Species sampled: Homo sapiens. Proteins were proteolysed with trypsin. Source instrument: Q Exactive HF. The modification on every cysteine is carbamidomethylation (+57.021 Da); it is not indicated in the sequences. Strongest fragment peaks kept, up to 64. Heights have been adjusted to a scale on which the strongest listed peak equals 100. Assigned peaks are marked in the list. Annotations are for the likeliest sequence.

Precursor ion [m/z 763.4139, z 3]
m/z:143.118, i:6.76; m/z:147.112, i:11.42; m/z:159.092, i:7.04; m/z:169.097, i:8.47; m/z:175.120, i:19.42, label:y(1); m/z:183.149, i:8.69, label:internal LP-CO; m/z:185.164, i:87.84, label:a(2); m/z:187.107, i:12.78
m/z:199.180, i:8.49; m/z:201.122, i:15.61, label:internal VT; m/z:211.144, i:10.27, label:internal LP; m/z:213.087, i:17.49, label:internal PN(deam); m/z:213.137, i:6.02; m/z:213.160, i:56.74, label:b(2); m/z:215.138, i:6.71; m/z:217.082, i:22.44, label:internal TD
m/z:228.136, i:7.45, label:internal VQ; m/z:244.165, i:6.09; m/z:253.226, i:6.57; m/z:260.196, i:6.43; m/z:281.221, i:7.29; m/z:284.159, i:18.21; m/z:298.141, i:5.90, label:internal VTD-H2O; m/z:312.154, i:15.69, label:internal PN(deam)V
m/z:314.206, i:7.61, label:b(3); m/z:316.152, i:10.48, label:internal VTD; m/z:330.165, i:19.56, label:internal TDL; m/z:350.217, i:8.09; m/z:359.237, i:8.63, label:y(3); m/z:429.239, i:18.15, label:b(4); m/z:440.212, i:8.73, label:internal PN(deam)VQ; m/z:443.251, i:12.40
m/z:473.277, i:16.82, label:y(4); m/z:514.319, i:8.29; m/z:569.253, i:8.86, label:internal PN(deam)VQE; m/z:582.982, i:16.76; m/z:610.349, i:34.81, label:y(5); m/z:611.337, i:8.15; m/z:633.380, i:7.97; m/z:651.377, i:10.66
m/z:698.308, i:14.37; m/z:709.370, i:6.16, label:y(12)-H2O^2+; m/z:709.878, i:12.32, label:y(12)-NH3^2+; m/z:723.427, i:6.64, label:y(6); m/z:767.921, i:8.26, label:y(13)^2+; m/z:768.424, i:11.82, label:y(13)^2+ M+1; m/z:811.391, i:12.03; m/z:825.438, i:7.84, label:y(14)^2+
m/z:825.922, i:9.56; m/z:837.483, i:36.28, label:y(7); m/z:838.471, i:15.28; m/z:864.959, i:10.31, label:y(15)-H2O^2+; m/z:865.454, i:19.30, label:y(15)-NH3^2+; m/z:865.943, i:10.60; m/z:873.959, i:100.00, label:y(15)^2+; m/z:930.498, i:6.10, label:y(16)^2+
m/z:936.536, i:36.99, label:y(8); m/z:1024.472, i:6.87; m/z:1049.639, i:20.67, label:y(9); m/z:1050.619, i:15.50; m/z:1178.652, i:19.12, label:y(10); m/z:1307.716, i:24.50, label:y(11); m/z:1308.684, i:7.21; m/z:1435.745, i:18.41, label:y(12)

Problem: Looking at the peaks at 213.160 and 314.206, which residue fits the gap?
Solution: The spacing of 101.046 matches threonine (T), whose residue mass is 101.048.

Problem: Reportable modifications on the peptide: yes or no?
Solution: Yes, this peptide has deamidation on N7.

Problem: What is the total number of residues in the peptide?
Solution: 20 residues.

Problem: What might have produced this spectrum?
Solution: LVTDLPN(deam)VQEEIVNIHNALR [95%]

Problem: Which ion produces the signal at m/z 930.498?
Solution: The ion observed at m/z 930.498 is y(16)^2+. It represents the last 16 residues (LPNVQEEIVNIHNALR), charge 2+.

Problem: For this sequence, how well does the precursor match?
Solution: Referenced to the computed m/z of 763.4130, the error is +1.2 ppm.

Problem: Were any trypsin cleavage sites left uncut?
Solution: No.

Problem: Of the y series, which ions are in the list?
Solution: y1, y3, y4, y5, y6, y7, y8, y9, y10, y11, y12, y13, y14, y15 and y16.